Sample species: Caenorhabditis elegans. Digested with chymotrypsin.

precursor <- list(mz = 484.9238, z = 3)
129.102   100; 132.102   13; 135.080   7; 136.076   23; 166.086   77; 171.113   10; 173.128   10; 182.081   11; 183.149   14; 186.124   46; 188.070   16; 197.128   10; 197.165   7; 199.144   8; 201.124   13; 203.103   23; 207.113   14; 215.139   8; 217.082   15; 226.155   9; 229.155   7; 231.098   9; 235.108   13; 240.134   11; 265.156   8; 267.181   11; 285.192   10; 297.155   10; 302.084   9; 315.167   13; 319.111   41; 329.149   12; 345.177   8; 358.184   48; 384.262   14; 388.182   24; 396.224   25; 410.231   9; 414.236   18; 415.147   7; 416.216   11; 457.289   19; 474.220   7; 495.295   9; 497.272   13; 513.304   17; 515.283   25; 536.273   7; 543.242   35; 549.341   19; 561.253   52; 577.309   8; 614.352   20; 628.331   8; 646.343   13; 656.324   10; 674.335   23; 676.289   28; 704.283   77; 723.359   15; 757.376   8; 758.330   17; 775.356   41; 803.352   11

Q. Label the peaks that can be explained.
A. y1 at 166.09 | y2 at 265.16 | internal GKV at 285.19 | internal EGK-H2O at 297.16 | internal EGK at 315.17 | b3 at 345.18 | internal GKVV at 384.26 | internal EGKV at 414.24 | internal TEGK at 416.22 | b4 at 474.22 | b10-H2O^2+ at 536.27 | b5-H2O at 543.24 | y5 at 549.34 | b5 at 561.25 | a6 at 646.34 | b6-H2O at 656.32 | b6 at 674.34 | b7-H2O at 757.38

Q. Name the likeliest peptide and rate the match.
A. KTDESITEGKVVF
Match probability: 99%

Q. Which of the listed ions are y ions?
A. y1, y2 and y5.